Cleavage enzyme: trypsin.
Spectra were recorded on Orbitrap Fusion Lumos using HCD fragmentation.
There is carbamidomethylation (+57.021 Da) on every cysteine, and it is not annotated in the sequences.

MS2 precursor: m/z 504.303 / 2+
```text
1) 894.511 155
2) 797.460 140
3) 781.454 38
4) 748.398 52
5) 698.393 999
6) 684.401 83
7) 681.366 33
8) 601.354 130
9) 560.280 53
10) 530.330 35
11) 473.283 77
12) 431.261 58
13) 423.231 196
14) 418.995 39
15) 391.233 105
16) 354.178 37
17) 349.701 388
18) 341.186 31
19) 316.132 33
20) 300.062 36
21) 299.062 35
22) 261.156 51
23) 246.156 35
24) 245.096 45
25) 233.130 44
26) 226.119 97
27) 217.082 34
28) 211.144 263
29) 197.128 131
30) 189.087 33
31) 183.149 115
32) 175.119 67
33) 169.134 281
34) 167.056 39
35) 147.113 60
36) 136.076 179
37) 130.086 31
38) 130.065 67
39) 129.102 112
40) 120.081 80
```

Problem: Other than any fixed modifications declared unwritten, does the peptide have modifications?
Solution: No reportable modification.

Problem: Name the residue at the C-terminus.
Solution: It is arginine (R).

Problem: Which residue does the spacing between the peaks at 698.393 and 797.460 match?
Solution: The difference is 99.067, which corresponds to valine (V), residue mass 99.068.

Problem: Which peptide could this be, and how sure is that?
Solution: {"IPVPQQVAR": 0.99}

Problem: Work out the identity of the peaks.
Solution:
m/z 175.119: y1
m/z 246.156: y2
m/z 473.283: y4
m/z 698.393: y6
m/z 349.701: y6++
m/z 797.460: y7
m/z 894.511: y8
m/z 211.144: b2
m/z 681.366: y6-NH3
m/z 341.186: y6-NH3++
m/z 183.149: a2
m/z 169.134: internal PV-CO
m/z 197.128: internal PV
m/z 226.119: internal PQ
m/z 354.178: internal PQQ